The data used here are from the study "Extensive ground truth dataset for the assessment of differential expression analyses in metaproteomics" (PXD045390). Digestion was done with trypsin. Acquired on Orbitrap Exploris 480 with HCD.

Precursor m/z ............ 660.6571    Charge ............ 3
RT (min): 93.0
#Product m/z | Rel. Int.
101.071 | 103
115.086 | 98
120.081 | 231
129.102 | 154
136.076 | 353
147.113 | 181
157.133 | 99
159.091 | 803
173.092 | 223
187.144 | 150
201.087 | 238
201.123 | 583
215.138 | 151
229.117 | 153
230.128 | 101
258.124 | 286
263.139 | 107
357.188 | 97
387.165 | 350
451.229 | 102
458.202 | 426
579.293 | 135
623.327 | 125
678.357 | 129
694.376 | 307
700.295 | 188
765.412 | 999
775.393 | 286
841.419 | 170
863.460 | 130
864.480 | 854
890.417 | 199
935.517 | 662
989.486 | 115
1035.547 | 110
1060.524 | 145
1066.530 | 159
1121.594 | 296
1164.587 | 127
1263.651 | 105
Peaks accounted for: y3 +FER 451.23 | y5 +NI 678.36 | y6 +Y 841.42 | y8 +PQ 1066.53 | b2 +IT 215.14 | a2 187.14 | imm. Q 101.07 | imm. F 120.08 | imm. Y 136.08
Ranked matches:
1. ITPPTM(ox)EQPQYNIFER | strong
Mods: oxidation on M6 | Calculated monoisotopic mass: 1978.9459 Da | Mass error: +1.8 ppm | Matched intensity: 15% | Backbone bonds with an ion: 5 of 15 | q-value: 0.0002
Further peaks fit a co-eluting peptide: AEWAVAAEYAIK, 2+, precursor 661.34. Ions: y1 147.11 | b2 201.09 | b3 387.17 | b4 458.20 | y6 694.38 | y7 765.41 | y8 864.48 | y9 935.52 | y10 1121.59